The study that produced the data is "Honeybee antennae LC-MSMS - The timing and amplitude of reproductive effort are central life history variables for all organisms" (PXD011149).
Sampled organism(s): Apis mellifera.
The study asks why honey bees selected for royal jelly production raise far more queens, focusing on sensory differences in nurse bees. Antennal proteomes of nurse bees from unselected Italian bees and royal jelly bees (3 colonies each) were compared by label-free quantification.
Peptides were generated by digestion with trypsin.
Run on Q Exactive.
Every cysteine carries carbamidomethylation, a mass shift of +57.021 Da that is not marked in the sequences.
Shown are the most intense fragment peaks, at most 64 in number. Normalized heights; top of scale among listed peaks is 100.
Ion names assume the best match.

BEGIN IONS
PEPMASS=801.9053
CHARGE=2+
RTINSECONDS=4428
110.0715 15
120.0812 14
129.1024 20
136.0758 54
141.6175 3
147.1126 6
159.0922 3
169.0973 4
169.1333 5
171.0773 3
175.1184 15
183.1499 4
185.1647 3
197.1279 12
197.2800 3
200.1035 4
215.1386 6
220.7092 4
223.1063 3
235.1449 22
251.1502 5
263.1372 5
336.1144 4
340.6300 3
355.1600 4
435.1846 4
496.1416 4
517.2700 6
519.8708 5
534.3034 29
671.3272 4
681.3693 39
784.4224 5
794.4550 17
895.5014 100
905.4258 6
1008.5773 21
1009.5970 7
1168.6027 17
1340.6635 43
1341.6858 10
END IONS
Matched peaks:
175.1184 y1+ +R
534.3034 y4+ +PVY
681.3693 y5+ +F
794.4550 y6+ +I
895.5014 y7+ +T
1008.5773 y8+ +I
1168.6027 y9+ +C
1340.6635 y11+ +GD
263.1372 b2+ +VY
435.1846 b4+ +GD
517.2700 y4-NH3+
235.1449 a2+
169.1333 PV-CO internal
197.1279 PV internal
215.1386 IT internal
120.0812 imm(F)
136.0758 imm(Y)
Proposed peptide: VYGDCITIFPVYR (99%)
Calculated monoisotopic mass: 1601.7912 Da | Mass error: +3.0 ppm | Intensity explained: 76% | Bond coverage: 8 of 12 | Measured neutral mass: 1601.796 Da | Order not fixed by the main ion series: V1-Y2, G3-D4, P10-Y12